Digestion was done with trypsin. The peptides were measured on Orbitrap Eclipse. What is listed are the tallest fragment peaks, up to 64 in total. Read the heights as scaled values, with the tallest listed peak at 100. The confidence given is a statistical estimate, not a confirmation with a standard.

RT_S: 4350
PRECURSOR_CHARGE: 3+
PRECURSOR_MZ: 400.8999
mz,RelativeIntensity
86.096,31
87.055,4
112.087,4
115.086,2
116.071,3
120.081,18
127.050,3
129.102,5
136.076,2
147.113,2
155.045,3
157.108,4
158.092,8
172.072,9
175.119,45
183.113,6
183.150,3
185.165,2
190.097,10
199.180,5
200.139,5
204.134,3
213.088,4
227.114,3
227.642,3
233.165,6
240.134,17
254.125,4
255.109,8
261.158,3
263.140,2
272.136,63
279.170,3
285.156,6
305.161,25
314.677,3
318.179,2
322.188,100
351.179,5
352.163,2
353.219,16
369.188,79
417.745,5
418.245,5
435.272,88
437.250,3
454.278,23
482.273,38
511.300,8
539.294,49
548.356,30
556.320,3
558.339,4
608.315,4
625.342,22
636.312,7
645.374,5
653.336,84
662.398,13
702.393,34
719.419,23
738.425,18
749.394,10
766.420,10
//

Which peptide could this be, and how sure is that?
RDPLGNLIFR
Estimated confidence: 99%
Close rivals: n/a

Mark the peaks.
ion	m/z
Imm-L/I	86.096
Imm-N	87.055
Imm-R-NH3	112.087
Imm-F	120.081
y1-H2O	157.108
y1-NH3	158.092
int. GN	172.072
y1	175.119
int. DP	213.088
int. IF-CO	233.165
b2-H2O	254.125
b2-NH3	255.109
int. IF	261.158
b2	272.136
int. LGN	285.156
y2-NH3	305.161
y2	322.188
b3-H2O	351.179
b3-NH3	352.163
b3	369.188
y3-NH3	418.245
y3	435.272
a4	454.278
b4	482.273
a5	511.300
b5	539.294
y4	548.356
a6	625.342
b6-NH3	636.312
y5-NH3	645.374
b6	653.336
y5	662.398
y6-NH3	702.393
y6	719.419
a7	738.425
b7-NH3	749.394
b7	766.420

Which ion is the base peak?
m/z 322.188 represents y2, namely the last 2 residues (FR), charge 1+.